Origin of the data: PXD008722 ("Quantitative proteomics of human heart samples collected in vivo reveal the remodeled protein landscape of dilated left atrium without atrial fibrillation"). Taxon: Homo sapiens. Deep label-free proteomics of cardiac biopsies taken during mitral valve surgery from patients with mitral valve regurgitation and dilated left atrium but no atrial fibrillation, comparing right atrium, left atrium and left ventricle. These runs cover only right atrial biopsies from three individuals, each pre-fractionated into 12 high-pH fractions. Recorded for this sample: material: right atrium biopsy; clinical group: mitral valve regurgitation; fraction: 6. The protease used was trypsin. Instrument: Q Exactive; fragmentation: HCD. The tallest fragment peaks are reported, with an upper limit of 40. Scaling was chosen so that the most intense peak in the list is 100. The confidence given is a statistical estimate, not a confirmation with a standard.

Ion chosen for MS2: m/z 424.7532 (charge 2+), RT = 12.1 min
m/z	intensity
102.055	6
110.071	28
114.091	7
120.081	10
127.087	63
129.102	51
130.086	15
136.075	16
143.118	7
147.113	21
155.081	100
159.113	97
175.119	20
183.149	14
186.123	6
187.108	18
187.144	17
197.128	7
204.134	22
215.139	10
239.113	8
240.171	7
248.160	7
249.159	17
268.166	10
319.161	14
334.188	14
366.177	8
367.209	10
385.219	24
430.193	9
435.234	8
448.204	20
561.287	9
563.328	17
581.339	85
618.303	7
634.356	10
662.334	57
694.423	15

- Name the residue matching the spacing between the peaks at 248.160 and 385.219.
  The spacing comes out at 137.059. That corresponds to histidine (H), residue mass 137.059.

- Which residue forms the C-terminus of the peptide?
  It is lysine (K).

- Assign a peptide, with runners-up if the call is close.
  {"GPLPVHTK": "confident"}

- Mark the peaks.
  imm. H = 110.071, a2 = 127.087, y1-H2O = 129.102, y1-NH3 = 130.086, y1 = 147.113, b2 = 155.081, internal-PV = 197.128, internal-HT = 239.113, a3 = 240.171, y2 = 248.160, b3 = 268.166, internal-PVH = 334.188, y3-H2O = 367.209, y3 = 385.219, internal-PVHT = 435.234, y5-H2O = 563.328, y5 = 581.339, y6 = 694.423